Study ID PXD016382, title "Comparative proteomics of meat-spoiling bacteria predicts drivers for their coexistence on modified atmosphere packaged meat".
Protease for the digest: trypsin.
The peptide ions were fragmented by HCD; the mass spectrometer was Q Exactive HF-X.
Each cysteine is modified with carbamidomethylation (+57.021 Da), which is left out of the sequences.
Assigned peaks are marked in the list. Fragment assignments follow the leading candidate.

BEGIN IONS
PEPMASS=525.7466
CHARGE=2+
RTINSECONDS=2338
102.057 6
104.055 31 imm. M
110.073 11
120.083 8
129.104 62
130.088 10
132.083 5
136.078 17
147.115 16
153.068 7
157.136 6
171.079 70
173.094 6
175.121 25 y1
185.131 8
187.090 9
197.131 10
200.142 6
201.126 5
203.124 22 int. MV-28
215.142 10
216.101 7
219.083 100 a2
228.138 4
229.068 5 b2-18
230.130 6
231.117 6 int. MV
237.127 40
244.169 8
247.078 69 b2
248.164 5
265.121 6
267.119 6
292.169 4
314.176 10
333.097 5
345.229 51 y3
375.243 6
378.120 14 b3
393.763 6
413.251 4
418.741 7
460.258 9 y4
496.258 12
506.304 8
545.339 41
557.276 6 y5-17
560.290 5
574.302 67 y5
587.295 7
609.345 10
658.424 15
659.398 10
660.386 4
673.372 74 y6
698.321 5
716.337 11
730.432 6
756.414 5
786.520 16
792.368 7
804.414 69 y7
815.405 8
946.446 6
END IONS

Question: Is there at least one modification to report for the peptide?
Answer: No.

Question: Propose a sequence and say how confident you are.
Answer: {"DMMVNDGIR": "99%"}
Apparently also in the isolation window: TYKIPSLTK, 2+, precursor 525.82. Ions: 147.115 [y1], 248.164 [y2], 265.121 [b2], 506.304 [b4], 545.339 [y5], 658.424 [y6], 786.520 [y7]